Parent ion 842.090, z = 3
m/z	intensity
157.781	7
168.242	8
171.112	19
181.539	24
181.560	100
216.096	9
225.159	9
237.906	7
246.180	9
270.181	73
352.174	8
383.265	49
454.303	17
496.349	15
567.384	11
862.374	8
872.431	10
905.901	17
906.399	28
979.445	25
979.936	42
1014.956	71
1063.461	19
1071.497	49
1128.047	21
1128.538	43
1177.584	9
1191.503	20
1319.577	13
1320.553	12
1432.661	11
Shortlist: {"VAVIQFSEDSKMEFPLNAHFSK": "60%"}
What each peak is: 171.11 b2, 270.18 b3, 352.17 y6(2+), 383.27 b4, 1071.50 y18(2+), 1128.05 y19(2+), 1128.54 y19(2+) isotope, 1177.58 y20(2+)

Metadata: The origin of the sample is Mus musculus. Sample conditions: strain: immortalized bone-marrow-derived macrophages (iBMDM); material: cells; genotype: wild type; treatment: Pam3CSK4 priming then transfected Kdo2-lipid A (double stimulation); time: 6 h priming then 24 h transfection. Proteins were subjected to digestion with trypsin. These are HCD spectra acquired on LTQ Orbitrap Elite.